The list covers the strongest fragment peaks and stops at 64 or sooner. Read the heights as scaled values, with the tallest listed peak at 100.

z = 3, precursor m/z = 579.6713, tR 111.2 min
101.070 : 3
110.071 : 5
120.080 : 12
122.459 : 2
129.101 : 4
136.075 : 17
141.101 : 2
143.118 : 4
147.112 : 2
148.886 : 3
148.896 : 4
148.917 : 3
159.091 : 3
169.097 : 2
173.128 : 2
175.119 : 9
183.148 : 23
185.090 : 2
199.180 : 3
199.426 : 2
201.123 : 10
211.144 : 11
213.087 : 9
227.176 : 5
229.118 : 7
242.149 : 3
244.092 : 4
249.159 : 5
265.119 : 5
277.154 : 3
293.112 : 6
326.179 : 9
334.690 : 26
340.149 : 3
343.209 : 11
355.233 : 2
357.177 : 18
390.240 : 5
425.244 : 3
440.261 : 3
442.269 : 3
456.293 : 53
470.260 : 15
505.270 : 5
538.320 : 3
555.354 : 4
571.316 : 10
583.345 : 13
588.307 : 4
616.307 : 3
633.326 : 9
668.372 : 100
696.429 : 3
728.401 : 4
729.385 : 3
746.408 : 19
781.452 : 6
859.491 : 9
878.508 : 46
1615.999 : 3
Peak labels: 175.12: y1 +R, 343.21: y3 +PA, 456.29: y4 +L, 571.32: y5 +D, 668.37: y6 +P, 334.69: y6++, 781.45: y7 +L, 878.51: y8 +P, 229.12: b2 +LD, 357.18: b3 +Q, 470.26: b4 +L, 583.35: b5 +I, 746.41: b6 +Y, 859.49: b7 +I, 326.18: y3-NH3, 340.15: b3-NH3, 728.40: b6-H2O, 729.39: b6-NH3, 201.12: a2, 555.35: a5, 141.10: int(PA-CO), 169.10: int(PA), 183.15: int(IP-CO), 185.09: int(PD-CO), 199.18: int(LI-CO), 211.14: int(IP), 213.09: int(PD), 227.18: int(LI), 242.15: int(QL), 244.09: int(DQ), 249.16: int(IY-CO), 277.15: int(IY), 355.23: int(QLI), 390.24: int(LIY), 101.07: immonium Q, 136.08: immonium Y
Ranked matches: {"LDQLIYIPLPDLPAR": "99%"}
Elemental formula: C82H133N19O22
Mass error: +2.8 ppm
Share of listed intensity explained: 83%
Cleavages seen: 12 of 14
Order taken from the database: L1-D2, P13-A14

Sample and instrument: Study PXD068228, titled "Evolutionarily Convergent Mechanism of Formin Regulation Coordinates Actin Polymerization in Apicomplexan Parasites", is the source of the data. The biological material was derived from Toxoplasma gondii ME49. Recorded for this sample: strain: ME49; extract: in-gel tryptic digest. Digestion: trypsin. Recorded on Orbitrap Eclipse.